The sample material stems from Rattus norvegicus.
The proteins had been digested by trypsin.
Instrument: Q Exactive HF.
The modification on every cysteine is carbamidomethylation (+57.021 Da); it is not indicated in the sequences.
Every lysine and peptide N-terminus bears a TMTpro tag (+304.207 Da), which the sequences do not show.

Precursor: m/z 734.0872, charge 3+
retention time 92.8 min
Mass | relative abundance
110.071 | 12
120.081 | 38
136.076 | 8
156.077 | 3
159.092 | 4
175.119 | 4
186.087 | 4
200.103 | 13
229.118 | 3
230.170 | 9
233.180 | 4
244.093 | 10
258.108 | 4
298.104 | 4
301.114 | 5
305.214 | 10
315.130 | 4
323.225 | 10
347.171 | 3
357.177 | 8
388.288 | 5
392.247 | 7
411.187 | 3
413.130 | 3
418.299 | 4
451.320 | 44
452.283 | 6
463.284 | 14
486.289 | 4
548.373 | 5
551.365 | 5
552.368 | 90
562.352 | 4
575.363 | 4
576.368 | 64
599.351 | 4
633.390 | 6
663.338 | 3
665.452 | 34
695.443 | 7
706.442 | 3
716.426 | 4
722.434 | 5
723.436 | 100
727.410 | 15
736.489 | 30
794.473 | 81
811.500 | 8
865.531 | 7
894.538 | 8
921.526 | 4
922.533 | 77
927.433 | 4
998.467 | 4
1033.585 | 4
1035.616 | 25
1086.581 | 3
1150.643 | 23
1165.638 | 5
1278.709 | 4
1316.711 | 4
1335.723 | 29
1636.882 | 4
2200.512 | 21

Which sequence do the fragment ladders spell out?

With a charge of 3+, the precursor at m/z 734.0872 amounts to 2199.240 Da as a neutral molecule.

From the C-terminus, the y series, with water plus one proton (19.018) as its origin:
y1 451.320: +432.302 = K(+304.21)
y2 552.368: +101.048 = T
y3 665.452: +113.084 = L/I
y4 736.489: +71.037 = A
y5 865.531: +129.042 = E
y 1165.638: +300.107 = possibly H + Y, or N + W
From the last y ion up to MH+: 1034.61 = an unread stretch

The b ladder begins at 1.007 (a proton) and is read from the N-terminus:
b1 392.247: +391.240 = S with the terminal +304.21
b2 463.284: +71.037 = A
b3 576.368: +113.084 = L/I
b4 723.436: +147.068 = F
b5 794.473: +71.037 = A
b6 922.533: +128.060 = Q
b7 1035.616: +113.083 = L/I
b8 1150.643: +115.027 = a gap consistent with D
b9 1278.709: +128.066 = Q
b10 1335.723: +57.014 = G

Combined: SALFAQL[gap 115.027]QGEALTK. These steps give only the mass of each gap. L = Leu or Ile.

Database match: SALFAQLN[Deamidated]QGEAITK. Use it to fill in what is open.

- N[Deamidated]: calculated 115.027, observed 115.027
Peptide mass: 2199.240 Da (calculated).

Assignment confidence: 0.99
Matched peaks:
* 120.081 = imm. F
* 186.087 = QG internal
* 200.103 = AQ internal
* 229.118 = LN[Deamidated] internal
* 244.093 = N[Deamidated]Q internal
* 258.108 = GEA internal
* 301.114 = N[Deamidated]QG internal
* 305.214 = tag ion
* 315.130 = QGE internal
* 347.171 = FAQ internal
* 357.177 = QLN[Deamidated] internal
* 392.247 = b_1
* 451.320 = y_1
* 463.284 = b_2
* 548.373 = a_3
* 552.368 = y_2
* 576.368 = b_3
* 665.452 = y_3
* 695.443 = a_4
* 723.436 = b_4
* 736.489 = y_4
* 794.473 = b_5
* 865.531 = y_5
* 894.538 = a_6
* 922.533 = b_6
* 1033.585 = y_7-NH3
* 1035.616 = b_7
* 1150.643 = b_8
* 1165.638 = y_8
* 1278.709 = b_9
* 1335.723 = b_10